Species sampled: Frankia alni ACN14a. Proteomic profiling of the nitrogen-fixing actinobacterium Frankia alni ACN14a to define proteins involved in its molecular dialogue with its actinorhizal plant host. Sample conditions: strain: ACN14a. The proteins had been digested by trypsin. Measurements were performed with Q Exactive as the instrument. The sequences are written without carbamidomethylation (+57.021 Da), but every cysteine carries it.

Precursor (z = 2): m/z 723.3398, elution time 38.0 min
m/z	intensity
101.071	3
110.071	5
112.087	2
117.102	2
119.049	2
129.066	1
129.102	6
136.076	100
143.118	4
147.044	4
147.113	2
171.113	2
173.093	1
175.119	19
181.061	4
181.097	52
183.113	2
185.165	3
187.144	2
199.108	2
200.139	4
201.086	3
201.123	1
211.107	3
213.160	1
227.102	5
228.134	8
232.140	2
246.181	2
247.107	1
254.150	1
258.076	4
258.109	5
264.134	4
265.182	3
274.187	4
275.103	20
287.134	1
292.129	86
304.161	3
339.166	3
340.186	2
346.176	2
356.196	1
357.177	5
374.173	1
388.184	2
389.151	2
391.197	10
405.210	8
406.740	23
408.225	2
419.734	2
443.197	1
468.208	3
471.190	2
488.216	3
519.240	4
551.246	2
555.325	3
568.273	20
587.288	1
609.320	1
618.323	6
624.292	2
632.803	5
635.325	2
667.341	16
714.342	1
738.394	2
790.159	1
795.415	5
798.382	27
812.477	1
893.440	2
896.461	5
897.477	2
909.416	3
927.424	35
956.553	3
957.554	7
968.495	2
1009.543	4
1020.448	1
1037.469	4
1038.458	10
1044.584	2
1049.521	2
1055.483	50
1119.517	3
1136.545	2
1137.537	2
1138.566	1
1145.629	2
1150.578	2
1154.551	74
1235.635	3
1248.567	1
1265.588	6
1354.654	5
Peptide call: YQVQEMVYTER (prob. 99%)
Precursor error: -0.4 ppm
Share of listed intensity explained: 70%
Bonds covered: 9 of 10
Organism: Frankia alni
Residues whose order the peaks leave open: Y1-Q2
Peaks accounted for: 101.071 Imm-Q; 112.087 Imm-R-NH3; 136.076 Imm-Y; 175.119 y1+; 200.139 int QV-CO; 228.134 int QV; 258.109 int QE; 264.134 a2+; 275.103 b2-NH3+; 287.134 y2-NH3+; 292.129 b2+; 304.161 y2+; 339.166 int VQE-H2O; 356.196 int QVQ; 357.177 int VQE; 374.173 b3-NH3+; 388.184 y3-NH3+; 389.151 int QEM; 391.197 b3+; 405.210 y3+; 488.216 int VQEM; 519.240 y8-H2O++; 551.246 y4-NH3+; 568.273 y4+; 632.803 y10-H2O++; 667.341 y5+; 714.342 precursor-H2O++; 798.382 y6+; 909.416 y7-H2O+; 927.424 y7+; 1037.469 y8-H2O+; 1038.458 y8-NH3+; 1055.483 y8+; 1136.545 y9-H2O+; 1154.551 y9+; 1265.588 y10-NH3+